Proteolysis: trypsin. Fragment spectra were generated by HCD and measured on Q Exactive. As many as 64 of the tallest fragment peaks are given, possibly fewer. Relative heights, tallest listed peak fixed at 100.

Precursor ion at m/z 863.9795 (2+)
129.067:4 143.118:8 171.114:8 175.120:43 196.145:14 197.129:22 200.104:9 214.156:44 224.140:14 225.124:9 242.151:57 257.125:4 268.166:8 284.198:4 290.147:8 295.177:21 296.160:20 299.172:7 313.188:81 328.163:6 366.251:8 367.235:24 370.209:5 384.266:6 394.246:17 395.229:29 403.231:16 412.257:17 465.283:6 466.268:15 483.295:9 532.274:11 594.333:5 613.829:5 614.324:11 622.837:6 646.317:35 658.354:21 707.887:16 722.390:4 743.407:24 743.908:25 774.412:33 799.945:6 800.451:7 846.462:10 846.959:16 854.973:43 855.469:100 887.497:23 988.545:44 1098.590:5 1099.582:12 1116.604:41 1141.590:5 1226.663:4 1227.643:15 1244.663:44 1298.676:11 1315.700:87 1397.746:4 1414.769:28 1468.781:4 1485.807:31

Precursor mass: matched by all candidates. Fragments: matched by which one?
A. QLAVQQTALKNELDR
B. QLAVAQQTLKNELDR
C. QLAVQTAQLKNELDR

Pick B, QLAVAQQTLKNELDR.

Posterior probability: 99%
Peaks accounted for: 143.118 int AV-28, 171.114 int AV, 175.120 y1, 200.104 int AQ, 214.156 a2, 224.140 b2-18, 225.124 b2-17, 242.151 b2, 257.125 int QQ, 284.198 int LAV, 290.147 y2, 295.177 b3-18, 296.160 b3-17, 299.172 int VAQ, 313.188 b3, 328.163 int AQQ, 370.209 int AVAQ, 394.246 b4-18, 395.229 b4-17, 403.231 y3, 412.257 b4, 465.283 b5-18, 466.268 b5-17, 483.295 b5, 532.274 y4, 613.829 y10-18^2, 614.324 y10-17^2, 622.837 y10^2, 646.317 y5, 658.354 y11^2, 707.887 y12^2, 722.390 b7-17, 743.407 y13^2, 743.908 y13^2 isotope, 774.412 y6, 799.945 y14^2, 800.451 y14^2 isotope, 854.973 precursor-18^2, 855.469 precursor-17^2, 887.497 y7, 988.545 y8, 1098.590 y9-18, 1099.582 y9-17, 1116.604 y9, 1226.663 y10-18, 1227.643 y10-17, 1244.663 y10, 1298.676 y11-17, 1315.700 y11, 1397.746 y12-17, 1414.769 y12, 1468.781 y13-17, 1485.807 y13